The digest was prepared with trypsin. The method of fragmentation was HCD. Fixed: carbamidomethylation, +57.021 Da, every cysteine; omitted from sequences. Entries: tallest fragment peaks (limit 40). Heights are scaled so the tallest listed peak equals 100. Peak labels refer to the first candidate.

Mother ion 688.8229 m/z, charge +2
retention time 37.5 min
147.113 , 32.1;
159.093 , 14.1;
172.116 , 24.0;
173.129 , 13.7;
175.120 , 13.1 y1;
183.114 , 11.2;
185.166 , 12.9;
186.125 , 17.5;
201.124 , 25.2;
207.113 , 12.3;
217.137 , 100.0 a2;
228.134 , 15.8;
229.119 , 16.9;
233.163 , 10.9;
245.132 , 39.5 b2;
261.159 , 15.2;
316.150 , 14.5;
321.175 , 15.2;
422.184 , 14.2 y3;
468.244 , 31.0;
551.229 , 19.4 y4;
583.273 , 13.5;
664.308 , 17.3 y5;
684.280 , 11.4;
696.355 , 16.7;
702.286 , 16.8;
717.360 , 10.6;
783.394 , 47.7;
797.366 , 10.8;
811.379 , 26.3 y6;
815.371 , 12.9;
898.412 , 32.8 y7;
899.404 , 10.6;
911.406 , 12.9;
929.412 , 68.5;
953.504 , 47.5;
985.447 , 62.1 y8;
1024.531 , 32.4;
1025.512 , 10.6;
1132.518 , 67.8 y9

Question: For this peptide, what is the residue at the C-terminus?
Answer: R, arginine.

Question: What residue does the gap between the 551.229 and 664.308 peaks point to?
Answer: Delta = 113.079; match: leucine or isoleucine (L/I) (residue mass 113.084).

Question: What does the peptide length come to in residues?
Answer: It contains 11 residues.

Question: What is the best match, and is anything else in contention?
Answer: MLFSSFLESCR
Confidence in the match: high, 99%
Competing matches: none
Probably mixed in: FDHTNSLNIAGLSLDFSSK (3+, m/z 689.35): y1 147.113, y5 583.273, b6 702.286, y7 783.394, b7 815.371, b8 929.412, y9 953.504, y10 1024.531